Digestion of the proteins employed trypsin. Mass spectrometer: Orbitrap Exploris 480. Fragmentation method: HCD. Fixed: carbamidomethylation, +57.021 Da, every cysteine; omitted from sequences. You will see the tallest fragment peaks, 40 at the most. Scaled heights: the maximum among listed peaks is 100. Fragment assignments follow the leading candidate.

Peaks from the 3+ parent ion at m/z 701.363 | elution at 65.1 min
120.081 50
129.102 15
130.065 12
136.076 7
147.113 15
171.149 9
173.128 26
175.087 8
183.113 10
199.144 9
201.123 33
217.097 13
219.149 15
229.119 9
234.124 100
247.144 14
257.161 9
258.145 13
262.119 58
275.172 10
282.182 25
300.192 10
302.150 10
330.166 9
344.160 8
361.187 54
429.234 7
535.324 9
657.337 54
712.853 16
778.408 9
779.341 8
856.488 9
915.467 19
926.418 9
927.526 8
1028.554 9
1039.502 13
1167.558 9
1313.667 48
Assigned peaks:
a2 234.12
b2 262.12
y11 2+ 657.34
b3 361.19
immonium F 120.08
y11 1313.67
int(VT) 201.12
int(VT-CO) 173.13
int(VVT-H2O) 282.18
y7 915.47
y12-H2O 2+ 712.85
int(FV-CO) 219.15
y1-H2O 129.10
y1 147.11
int(FV) 247.14
y2-NH3 258.15
y2 275.17
int(VT-H2O) 183.11
int(VVT) 300.19
int(VV-CO) 171.15
int(TVE) 330.17
y6 778.41
y2-H2O 257.16
int(VE) 229.12
int(VV) 199.14
y4 535.32
y8 1028.55
b3-NH3 344.16
int(VTVE) 429.23
Plausible peptides:
#1 NFVVTVEPGMLHQDFIQK [0.99]
Modifications: none
Matched intensity: 86%
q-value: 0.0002
Neutral mass: 2101.067 Da